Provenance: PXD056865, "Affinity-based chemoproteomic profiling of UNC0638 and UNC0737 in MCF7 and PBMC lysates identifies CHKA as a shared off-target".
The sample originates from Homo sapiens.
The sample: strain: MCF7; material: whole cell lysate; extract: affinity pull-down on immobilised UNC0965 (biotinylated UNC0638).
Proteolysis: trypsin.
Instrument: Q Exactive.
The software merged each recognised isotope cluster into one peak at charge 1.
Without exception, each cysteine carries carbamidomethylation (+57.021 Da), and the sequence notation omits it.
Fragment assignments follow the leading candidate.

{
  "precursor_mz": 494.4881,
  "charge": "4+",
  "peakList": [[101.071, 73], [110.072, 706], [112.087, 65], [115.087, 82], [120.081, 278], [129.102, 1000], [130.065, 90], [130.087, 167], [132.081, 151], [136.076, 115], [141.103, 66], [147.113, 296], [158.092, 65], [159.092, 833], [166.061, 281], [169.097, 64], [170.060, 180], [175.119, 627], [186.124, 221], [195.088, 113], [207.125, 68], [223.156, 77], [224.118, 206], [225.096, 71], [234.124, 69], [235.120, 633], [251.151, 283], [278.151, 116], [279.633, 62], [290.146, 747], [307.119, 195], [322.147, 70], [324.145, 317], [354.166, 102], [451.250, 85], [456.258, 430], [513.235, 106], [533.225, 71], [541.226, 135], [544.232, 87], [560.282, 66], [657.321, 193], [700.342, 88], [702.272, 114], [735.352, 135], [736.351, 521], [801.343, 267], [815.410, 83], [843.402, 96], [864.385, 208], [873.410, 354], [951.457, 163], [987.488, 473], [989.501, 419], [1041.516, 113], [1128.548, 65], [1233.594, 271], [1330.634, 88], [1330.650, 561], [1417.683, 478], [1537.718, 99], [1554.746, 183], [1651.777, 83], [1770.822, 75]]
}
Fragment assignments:
- 175.12: y1+
- 290.15: y2+
- 864.39: y7+
- 560.28: y9++
- 1233.59: y10+
- 1330.65: y11+
- 1417.68: y12+
- 1554.75: y13+
- 324.15: b2+
- 279.63: b4++
- 843.40: b14++
- 158.09: y1-NH3+
- 657.32: y11-NH3++
- 700.34: y12-H2O++
- 1537.72: y13-NH3+
- 207.13: internal-HP-CO
- 225.10: internal-HS
- 235.12: internal-HP
- 101.07: imm Q
- 110.07: imm H
- 112.09: imm R-NH3
- 120.08: imm F
- 159.09: imm W
Proposed sequence: WHPHSPNVRPSFQDDR
Posterior probability: 0.99
Alternative assignments: none
Formula: C87H123N29O25
Protein match: Isoform 2 of Band 4.1-like protein 4B (EPB41L4B, Q9H329-2)
Protein positions: 462-477
Organism: Homo sapiens
Residues whose order the peaks leave open: W1-H2, V8-R9, P10-D14